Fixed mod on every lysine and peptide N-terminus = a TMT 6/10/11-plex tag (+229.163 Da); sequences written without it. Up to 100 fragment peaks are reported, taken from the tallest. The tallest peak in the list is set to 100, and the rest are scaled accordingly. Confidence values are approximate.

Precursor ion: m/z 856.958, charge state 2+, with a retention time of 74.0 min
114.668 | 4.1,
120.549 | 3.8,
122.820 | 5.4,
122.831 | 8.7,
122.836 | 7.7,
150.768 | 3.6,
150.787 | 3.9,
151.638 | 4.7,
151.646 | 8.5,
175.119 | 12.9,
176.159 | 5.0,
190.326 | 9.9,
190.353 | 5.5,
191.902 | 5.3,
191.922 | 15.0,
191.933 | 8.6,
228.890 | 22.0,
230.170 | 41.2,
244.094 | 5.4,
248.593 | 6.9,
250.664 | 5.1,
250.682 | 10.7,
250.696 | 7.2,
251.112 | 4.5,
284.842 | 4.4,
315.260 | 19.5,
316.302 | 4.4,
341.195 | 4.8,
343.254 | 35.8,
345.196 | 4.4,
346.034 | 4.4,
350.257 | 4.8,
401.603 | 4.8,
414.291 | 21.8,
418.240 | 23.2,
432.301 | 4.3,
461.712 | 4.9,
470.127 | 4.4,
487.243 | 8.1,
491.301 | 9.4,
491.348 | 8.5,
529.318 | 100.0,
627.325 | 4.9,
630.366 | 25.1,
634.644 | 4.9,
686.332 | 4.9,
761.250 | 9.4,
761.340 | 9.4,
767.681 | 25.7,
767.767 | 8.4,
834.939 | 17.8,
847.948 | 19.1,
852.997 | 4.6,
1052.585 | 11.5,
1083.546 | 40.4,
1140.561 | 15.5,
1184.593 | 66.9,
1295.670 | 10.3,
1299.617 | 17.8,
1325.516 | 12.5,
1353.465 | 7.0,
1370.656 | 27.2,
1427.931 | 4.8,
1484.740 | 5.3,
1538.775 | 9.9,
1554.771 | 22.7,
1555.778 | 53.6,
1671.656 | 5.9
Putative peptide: LADTPEPVNESGVR
Probability: 99%
PTMs: only the fixed ones; Elemental formula: C70[13C]4H122N19[15N]O26; Monoisotopic mass: 1711.8944 Da; Backbone bonds with an ion: 7 of 13; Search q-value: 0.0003; Precursor neutral mass: 1711.901 Da; Residues whose order the peaks leave open: P5-V8, N9-E10, S11-V13
Marked peaks: y1 (175.119), intact tag (230.170), NE internal (244.094), a1 (315.260), b1 (343.254), b2 (414.291), y4 (418.240), b3 (529.318), b4 (630.366), precursor-18^2 (847.948), b8 (1052.585), y10 (1083.546), y11 (1184.593), b10 (1295.670), y12 (1299.617), y13 (1370.656)

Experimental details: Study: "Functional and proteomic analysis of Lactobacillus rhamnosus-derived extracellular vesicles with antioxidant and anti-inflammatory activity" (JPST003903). The origin of the sample is Lacticaseibacillus rhamnosus. Conditions of this sample: strain: BS-Pro-8 (KCTC 15876BP); material: bacterial vesicles (extracellular vesicles and cell-derived vesicles, pooled); method: TMT 6-plex, nano-LC C18, Orbitrap Exploris 480; tmt channels: extracellular vesicles and cell-derived vesicles. The digestion used trypsin. Ions fragmented via HCD.